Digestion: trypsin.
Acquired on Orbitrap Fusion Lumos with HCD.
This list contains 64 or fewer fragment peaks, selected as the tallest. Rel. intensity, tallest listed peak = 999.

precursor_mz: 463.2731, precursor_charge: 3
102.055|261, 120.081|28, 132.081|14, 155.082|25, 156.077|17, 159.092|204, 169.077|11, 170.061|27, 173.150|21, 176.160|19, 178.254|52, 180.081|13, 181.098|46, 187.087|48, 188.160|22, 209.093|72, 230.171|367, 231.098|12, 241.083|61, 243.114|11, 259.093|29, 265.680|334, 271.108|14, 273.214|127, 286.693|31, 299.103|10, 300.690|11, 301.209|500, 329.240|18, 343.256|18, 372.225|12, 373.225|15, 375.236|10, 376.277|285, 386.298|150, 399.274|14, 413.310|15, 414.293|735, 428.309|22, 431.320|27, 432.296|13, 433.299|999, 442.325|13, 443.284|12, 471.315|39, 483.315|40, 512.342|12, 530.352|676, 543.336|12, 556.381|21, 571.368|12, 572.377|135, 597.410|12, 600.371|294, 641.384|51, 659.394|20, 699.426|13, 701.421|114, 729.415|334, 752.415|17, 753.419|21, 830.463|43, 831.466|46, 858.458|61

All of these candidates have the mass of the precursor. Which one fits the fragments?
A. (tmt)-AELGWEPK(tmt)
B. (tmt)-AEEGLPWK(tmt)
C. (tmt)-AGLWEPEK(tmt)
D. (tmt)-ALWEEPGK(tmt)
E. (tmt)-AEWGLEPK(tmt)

Which one? D, (tmt)-ALWEEPGK(tmt). The b and y ions that match come to 3 for A, 2 for B, 3 for C, 10 for D and 2 for E.

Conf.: 99%
Labelled peaks:
102.055,imm E
155.082,int PG
159.092,imm W
230.171,whole tag
231.098,int EE-CO
241.083,int EE-H2O
259.093,int EE
265.680,y3++
273.214,a1
301.209,b1
376.277,y1
386.298,a2
414.293,b2
433.299,y2
512.342,y3-H2O
530.352,y3
572.377,a3
600.371,b3
641.384,y4-H2O
659.394,y4
701.421,a4
729.415,b4
830.463,a5
831.466,a5 M+1
858.458,b5